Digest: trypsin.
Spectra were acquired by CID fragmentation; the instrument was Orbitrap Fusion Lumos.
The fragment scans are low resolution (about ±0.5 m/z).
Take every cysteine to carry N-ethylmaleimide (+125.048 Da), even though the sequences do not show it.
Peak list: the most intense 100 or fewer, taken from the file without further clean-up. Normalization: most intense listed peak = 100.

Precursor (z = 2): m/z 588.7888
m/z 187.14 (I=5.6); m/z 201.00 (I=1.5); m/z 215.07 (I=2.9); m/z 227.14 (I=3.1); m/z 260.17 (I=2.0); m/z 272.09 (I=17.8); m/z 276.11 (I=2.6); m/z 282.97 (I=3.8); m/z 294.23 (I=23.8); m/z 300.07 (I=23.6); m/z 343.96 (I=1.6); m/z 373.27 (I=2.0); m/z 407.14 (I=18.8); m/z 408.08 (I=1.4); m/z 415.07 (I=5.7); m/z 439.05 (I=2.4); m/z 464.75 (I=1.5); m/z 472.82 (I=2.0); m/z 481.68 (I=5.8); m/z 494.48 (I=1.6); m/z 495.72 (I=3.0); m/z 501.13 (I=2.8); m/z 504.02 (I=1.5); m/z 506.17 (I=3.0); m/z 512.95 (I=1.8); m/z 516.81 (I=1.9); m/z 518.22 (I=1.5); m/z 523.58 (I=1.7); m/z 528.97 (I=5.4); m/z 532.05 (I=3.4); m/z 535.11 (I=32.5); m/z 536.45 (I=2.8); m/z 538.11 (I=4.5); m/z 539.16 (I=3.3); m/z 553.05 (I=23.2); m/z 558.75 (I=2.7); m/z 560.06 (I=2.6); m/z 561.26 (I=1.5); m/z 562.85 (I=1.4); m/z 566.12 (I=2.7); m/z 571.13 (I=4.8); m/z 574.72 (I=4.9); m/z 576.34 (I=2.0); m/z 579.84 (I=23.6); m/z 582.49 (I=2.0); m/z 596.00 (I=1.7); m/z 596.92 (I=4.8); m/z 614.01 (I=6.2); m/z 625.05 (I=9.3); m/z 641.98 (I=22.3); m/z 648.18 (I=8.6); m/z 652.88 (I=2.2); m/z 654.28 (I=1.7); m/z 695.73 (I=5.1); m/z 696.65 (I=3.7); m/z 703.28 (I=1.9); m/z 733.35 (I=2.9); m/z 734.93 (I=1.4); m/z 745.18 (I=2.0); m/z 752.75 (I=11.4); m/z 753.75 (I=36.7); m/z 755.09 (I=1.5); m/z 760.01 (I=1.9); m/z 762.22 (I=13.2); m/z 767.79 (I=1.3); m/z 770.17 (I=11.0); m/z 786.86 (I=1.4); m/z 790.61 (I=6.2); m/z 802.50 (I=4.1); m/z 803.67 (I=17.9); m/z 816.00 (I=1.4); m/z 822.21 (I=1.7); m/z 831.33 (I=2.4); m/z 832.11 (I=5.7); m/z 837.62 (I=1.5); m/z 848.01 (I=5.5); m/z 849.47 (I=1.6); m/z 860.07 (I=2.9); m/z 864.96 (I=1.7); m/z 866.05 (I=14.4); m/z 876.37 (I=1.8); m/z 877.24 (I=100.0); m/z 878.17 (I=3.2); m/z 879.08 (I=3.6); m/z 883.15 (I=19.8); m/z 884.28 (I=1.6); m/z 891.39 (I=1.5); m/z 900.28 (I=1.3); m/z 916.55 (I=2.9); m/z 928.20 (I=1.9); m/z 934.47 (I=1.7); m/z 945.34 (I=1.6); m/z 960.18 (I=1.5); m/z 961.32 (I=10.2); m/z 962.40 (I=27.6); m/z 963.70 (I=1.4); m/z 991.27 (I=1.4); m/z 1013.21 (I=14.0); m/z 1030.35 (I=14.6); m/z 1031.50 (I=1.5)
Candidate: ACDNIQIFK (near certain)
Modified residues: only the fixed ones
Calculated mass: 1175.5645 Da
Intensity explained: 59%
Observed mass: 1175.563 Da
Fragment matches: y7 = 877.24; y4 = 535.11; y2 = 294.23; prec-H2O²⁺ = 579.84; b2 = 300.07; y8²⁺ = 553.05; b5 = 641.98; b7 = 883.15; y3 = 407.14; a2 = 272.09; b8 = 1030.35; b7-NH3 = 866.05; b8-NH3 = 1013.21; y6 = 762.22; b6 = 770.17; b5-NH3 = 625.05; y5 = 648.18; b3 = 415.07; b4 = 528.97; y7 isotope = 878.17; y7²⁺ = 439.05; b7 isotope = 884.28; b8 isotope = 1031.50; y3 isotope = 408.08